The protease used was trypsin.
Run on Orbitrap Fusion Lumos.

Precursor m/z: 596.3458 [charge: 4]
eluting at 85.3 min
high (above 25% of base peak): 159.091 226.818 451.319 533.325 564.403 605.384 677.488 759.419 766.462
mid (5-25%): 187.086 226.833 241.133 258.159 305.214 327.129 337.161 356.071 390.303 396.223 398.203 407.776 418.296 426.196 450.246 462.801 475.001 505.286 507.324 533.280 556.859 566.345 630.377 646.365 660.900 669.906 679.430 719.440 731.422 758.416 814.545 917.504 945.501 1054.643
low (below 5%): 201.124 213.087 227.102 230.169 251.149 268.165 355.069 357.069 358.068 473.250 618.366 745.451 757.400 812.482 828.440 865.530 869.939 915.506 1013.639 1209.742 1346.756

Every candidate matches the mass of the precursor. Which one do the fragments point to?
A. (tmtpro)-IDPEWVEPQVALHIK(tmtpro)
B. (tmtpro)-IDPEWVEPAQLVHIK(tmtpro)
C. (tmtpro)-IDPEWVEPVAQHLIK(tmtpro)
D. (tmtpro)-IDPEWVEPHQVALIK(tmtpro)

C, i.e. (tmtpro)-IDPEWVEPVAQHLIK(tmtpro).

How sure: secure, 99%
Labelled peaks: b4 = 759.419, b2 = 533.325, imm. W = 159.091, y1 = 451.319, y8++ = 605.384, y2 = 564.403, y3 = 677.488, y4 = 814.545, y9-H2O++ = 660.900, y4++ = 407.776, b5 = 945.501, a4 = 731.422, b1 = 418.296, y9++ = 669.906, y6++ = 507.324, int. PVAQHL = 646.365, int. PVAQ = 396.223, b3 = 630.377, int. PVAQH = 533.280, y7++ = 556.859, y10++ = 719.440, int. AQH = 337.161, int. AQHL = 450.246, tag ion = 305.214, a1 = 390.303, a5 = 917.504, int. PVA = 268.165, int. DP = 213.087, int. PE = 227.102, int. HL = 251.149, y11++ = 812.482, y6 = 1013.639